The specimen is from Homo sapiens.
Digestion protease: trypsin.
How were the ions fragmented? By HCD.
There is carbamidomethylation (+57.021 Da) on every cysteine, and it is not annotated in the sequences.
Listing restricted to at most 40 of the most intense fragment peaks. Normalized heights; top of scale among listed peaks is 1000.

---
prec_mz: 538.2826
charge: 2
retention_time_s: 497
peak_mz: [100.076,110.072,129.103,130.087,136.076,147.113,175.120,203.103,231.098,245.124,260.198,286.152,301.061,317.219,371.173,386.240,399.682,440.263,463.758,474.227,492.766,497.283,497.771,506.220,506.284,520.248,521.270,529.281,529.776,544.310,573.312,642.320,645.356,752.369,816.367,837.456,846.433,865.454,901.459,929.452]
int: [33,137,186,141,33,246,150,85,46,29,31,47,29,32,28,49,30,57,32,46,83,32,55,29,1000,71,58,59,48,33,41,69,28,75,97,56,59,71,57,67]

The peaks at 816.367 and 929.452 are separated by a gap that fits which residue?
With a residue mass of 113.084, leucine or isoleucine (L/I) matches the gap of 113.085.

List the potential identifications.
REPM[+15.9949]QTGIK, 90%; or REP[+15.9949]MQTGIK, 5%
The doubt is over which residue is modified.

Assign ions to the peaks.
129.103  y1-H2O
130.087  y1-NH3
147.113  y1
260.198  y2
286.152  b2
317.219  y3
371.173  b6-H2O(2+)
399.682  b7-H2O(2+)
506.284  prec-CH4SO(2+)
529.281  prec-H2O(2+)
752.369  b7-CH4SO
816.367  b7
865.454  b8-CH4SO
901.459  a8
929.452  b8